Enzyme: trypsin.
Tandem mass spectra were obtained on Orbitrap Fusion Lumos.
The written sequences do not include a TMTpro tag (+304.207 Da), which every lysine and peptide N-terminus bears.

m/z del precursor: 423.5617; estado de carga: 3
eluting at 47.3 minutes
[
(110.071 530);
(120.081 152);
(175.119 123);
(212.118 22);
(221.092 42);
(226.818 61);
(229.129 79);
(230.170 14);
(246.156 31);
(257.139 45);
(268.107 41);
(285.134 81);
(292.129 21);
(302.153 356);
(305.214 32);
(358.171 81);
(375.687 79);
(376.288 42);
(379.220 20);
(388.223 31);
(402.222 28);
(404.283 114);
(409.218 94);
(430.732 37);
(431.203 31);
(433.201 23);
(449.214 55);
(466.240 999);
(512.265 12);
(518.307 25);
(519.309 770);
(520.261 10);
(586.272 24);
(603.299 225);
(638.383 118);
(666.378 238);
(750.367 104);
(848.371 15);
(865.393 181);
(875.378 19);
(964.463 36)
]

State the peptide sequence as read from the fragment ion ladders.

For precursor m/z 423.5617 and charge 3+: neutral mass 1267.663 Da.

From the C-terminus, the y series, with water plus one proton (19.018) as its origin:
y1 175.119: +156.101 = R
y2 246.156: +71.037 = A
y3 409.218: +163.062 = Y
y4 466.240: +57.022 = G
y5 603.299: +137.059 = H
y6 750.367: +147.068 = F
y7 865.393: +115.026 = D
The last y ion falls 403.28 short of MH+, which corresponds to V with the terminal +304.21

b series | from N-terminus | start H+ (1.007):
b1 404.283: +403.276 = V with the terminal +304.21
b2 519.309: +115.026 = D
b3 666.378: +147.069 = F

Calculated mass 1267.663 Da; matched peptide VDFHGYAR.

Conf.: high
Marked peaks:
| m/z | ion |
|---|---|
| 466.240 | y4 |
| 519.309 | b2 |
| 110.071 | H immonium |
| 302.153 | y5^2 |
| 666.378 | b3 |
| 603.299 | y5 |
| 865.393 | y7 |
| 120.081 | F immonium |
| 175.119 | y1 |
| 638.383 | a3 |
| 404.283 | b1 |
| 750.367 | y6 |
| 409.218 | y3 |
| 285.134 | internal-FH |
| 375.687 | y6^2 |
| 229.129 | y2-17 |
| 449.214 | y4-17 |
| 257.139 | internal-FH-28 |
| 221.092 | internal-GY |
| 376.288 | a1 |
| 430.732 | b5^2 |
| 305.214 | tag ion |
| 246.156 | y2 |
| 402.222 | b4^2 |
| 586.272 | y5-17 |
| 433.201 | y7^2 |
| 292.129 | internal-GYA |
| 848.371 | y7-17 |
| 512.265 | b6^2 |